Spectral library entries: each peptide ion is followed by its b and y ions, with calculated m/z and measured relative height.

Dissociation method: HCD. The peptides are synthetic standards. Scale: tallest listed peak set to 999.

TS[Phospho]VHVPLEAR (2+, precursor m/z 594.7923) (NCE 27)
175.119 : 20 (y1)
246.156 : 170 (y2)
411.235 : 240 (y7++)
460.769 : 50 (y8++)
505.181 : 20 (b4)
585.336 : 999 (y5)
604.249 : 50 (b5)
684.404 : 240 (y6)
821.463 : 100 (y7)
943.428 : 10 (b8)

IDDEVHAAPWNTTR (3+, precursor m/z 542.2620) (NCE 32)
175.119 : 70 (y1)
229.118 : 150 (b2)
276.167 : 40 (y2)
344.145 : 30 (b3)
355.161 : 50 (b6++)
377.214 : 70 (y3)
387.698 : 180 (y6++)
390.680 : 50 (b7++)
426.198 : 10 (b8++)
473.188 : 20 (b4)
491.257 : 240 (y4)
527.265 : 490 (y9++)
576.799 : 110 (y10++)
641.320 : 70 (y11++)
677.337 : 160 (y5)
698.834 : 360 (y12++)
709.315 : 30 (b6)
756.347 : 999 (y13++)
774.389 : 829 (y6)
780.352 : 40 (b7)
845.426 : 519 (y7)
851.389 : 100 (b8)
916.464 : 539 (y8)
1053.522 : 250 (y9)
1152.591 : 20 (y10)

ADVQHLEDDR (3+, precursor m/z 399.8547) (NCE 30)
175.119 : 180 (y1)
187.071 : 360 (b2)
286.140 : 60 (b3)
290.146 : 130 (y2)
392.683 : 160 (y6++)
405.173 : 150 (y3)
414.198 : 20 (b4)
456.712 : 80 (y7++)
534.215 : 190 (y4)
563.760 : 30 (y9++)
647.299 : 250 (y5)
784.358 : 999 (y6)
912.417 : 180 (y7)

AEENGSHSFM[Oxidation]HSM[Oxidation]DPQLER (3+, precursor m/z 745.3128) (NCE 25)
175.119 : 105 (y1)
201.087 : 263 (b2)
330.130 : 79 (b3)
444.173 : 26 (b4)
564.759 : 105 (y9++)
622.243 : 184 (b11++)
638.276 : 26 (y10++)
642.357 : 789 (y5)
665.759 : 158 (b12++)
711.811 : 53 (y11++)
725.285 : 237 (b7)
755.327 : 184 (y12++)
757.384 : 79 (y6)
796.791 : 999 (b14++)
823.856 : 210 (y13++)
867.372 : 105 (y14++)
895.883 : 289 (y15++)
904.419 : 105 (y7)
952.904 : 237 (y16++)
991.451 : 105 (y8)
1017.426 : 368 (y17++)
1030.410 : 105 (b18++)
1106.421 : 26 (b10)

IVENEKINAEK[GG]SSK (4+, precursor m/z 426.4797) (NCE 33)
147.113 : 330 (y1)
213.160 : 519 (b2)
234.145 : 430 (y2)
282.161 : 40 (y4++)
321.177 : 949 (y3)
439.222 : 50 (y7++)
559.812 : 350 (y9++)
563.315 : 999 (y4)
585.288 : 70 (b5)
624.333 : 390 (y10++)
681.355 : 619 (y11++)
692.357 : 450 (y5)
713.383 : 80 (b6)
745.876 : 659 (y12++)
763.394 : 639 (y6)
877.437 : 839 (y7)
990.521 : 589 (y8)
1118.616 : 150 (y9)

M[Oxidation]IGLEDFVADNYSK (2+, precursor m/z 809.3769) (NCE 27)
147.113 : 50 (y1)
234.145 : 190 (y2)
261.127 : 919 (b2)
318.148 : 779 (b3)
397.208 : 120 (y3)
431.232 : 270 (b4)
511.251 : 290 (y4)
560.275 : 200 (b5)
626.278 : 270 (y5)
675.302 : 110 (b6)
679.317 : 30 (y12++)
697.315 : 739 (y6)
735.859 : 30 (y13++)
796.384 : 400 (y7)
822.370 : 70 (b7)
921.439 : 80 (b8)
943.452 : 310 (y8)
992.476 : 20 (b9)
1058.479 : 599 (y9)
1107.503 : 30 (b10)
1187.521 : 669 (y10)
1221.546 : 20 (b11)
1300.606 : 210 (y11)
1357.627 : 999 (y12)
1384.609 : 20 (b12)
1470.711 : 40 (y13)

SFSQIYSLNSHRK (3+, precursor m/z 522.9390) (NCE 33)
147.113 : 210 (y1)
235.108 : 500 (b2)
303.214 : 60 (y2)
322.140 : 50 (b3)
377.720 : 50 (y6++)
421.236 : 190 (y7++)
440.273 : 90 (y3)
502.767 : 450 (y8++)
527.305 : 140 (y4)
559.309 : 470 (y9++)
623.339 : 170 (y10++)
641.348 : 310 (y5)
666.855 : 999 (y11++)
754.432 : 160 (y6)
841.464 : 400 (y7)
1004.527 : 539 (y8)
1117.611 : 240 (y9)